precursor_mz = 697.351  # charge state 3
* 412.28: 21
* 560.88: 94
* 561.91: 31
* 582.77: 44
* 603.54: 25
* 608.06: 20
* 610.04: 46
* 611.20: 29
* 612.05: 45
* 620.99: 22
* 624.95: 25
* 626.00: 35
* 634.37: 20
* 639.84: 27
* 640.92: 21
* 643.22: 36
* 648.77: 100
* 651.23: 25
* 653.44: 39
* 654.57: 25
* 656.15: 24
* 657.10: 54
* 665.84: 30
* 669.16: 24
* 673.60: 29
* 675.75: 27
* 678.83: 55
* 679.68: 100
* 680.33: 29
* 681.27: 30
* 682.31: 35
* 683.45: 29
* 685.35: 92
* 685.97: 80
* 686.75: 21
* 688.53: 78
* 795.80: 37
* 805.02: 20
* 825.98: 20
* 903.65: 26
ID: ERPHHHAGNQTTALQH[Carbamidomethyl]AK - 0.35
Fragment assignments:
* 412.28: 21 <y(3)>
* 560.88: 94 <unknown>
* 561.91: 31 <unknown>
* 582.77: 44 <b(10)^2>
* 603.54: 25 <unknown>
* 608.06: 20 <unknown>
* 610.04: 46 <unknown>
* 611.20: 29 <unknown>
* 612.05: 45 <unknown>
* 620.99: 22 <unknown>
* 624.95: 25 <unknown>
* 626.00: 35 <unknown>
* 634.37: 20 <unknown>
* 639.84: 27 <unknown>
* 640.92: 21 <unknown>
* 643.22: 36 <unknown>
* 648.77: 100 <y(12)^2 or b(17)^3>
* 651.23: 25 <unknown>
* 653.44: 39 <y(5)>
* 654.57: 25 <unknown>
* 656.15: 24 <unknown>
* 657.10: 54 <unknown>
* 665.84: 30 <unknown>
* 669.16: 24 <unknown>
* 673.60: 29 <unknown>
* 675.75: 27 <unknown>
* 678.83: 55 <unknown>
* 679.68: 100 <unknown>
* 680.33: 29 <unknown>
* 681.27: 30 <unknown>
* 682.31: 35 <unknown>
* 683.45: 29 <unknown>
* 685.35: 92 <unknown>
* 685.97: 80 <unknown>
* 686.75: 21 <unknown>
* 688.53: 78 <unknown>
* 795.80: 37 <unknown>
* 805.02: 20 <unknown>
* 825.98: 20 <unknown>
* 903.65: 26 <unknown>

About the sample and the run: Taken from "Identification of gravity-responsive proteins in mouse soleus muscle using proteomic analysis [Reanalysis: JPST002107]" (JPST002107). Species sampled: Mus musculus. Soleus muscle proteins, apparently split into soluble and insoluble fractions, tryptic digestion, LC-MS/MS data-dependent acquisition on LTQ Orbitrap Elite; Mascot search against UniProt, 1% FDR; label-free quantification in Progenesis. Sample conditions: strain: C57BL/6J; material: soleus muscle; treatment: hypergravity. The digestion used trypsin. Instrument: LTQ Orbitrap Elite. MS2 resolution: low (0.5 m/z tolerance).